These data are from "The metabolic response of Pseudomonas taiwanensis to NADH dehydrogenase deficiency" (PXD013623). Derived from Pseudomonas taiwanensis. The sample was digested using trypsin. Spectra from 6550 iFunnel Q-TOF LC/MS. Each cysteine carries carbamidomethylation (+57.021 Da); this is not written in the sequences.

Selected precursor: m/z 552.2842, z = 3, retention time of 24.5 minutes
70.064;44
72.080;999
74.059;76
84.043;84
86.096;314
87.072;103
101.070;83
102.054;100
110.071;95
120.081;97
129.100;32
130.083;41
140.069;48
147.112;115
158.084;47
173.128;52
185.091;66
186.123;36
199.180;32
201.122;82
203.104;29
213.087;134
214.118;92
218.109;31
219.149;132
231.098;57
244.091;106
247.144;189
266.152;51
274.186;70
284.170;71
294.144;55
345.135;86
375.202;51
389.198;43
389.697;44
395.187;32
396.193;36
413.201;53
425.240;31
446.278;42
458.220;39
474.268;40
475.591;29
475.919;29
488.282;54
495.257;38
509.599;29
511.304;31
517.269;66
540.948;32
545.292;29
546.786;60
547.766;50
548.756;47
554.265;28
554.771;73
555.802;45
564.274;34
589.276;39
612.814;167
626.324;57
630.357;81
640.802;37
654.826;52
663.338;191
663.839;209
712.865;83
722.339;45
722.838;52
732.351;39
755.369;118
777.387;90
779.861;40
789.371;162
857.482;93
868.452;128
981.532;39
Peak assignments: 72.080 imm V | 86.096 imm L/I | 663.839 y11(2+)+i | 663.338 y11(2+) | 612.814 y10(2+) | 213.087 b2-H2O | 868.452 y7 | 755.369 y6 | 147.112 y1 | 244.091 internal DQ | 102.054 a1 | 110.071 imm H | 84.043 imm E-H2O | 101.070 imm Q | 712.865 y12(2+) | 201.122 internal TV | 74.059 y1(2+) | 284.170 y2 | 546.786 y9-NH3(2+) | 231.098 b2 | 626.324 y5 | 413.201 b4-H2O | 654.826 y11-NH3(2+) | 173.128 internal TV-CO | 981.532 y8 | 458.220 internal TDQL | 511.304 y4 | 203.104 a2
Candidate sequences:
* ETVTDQLLEDQVHK: 90%
Backbone bonds with an ion: 10 of 13
From protein: NADH-quinone oxidoreductase subunit B (nuoB, A0ABR6V0Z1)
Species: Pseudomonas taiwanensis
Measured neutral mass: 1653.831 Da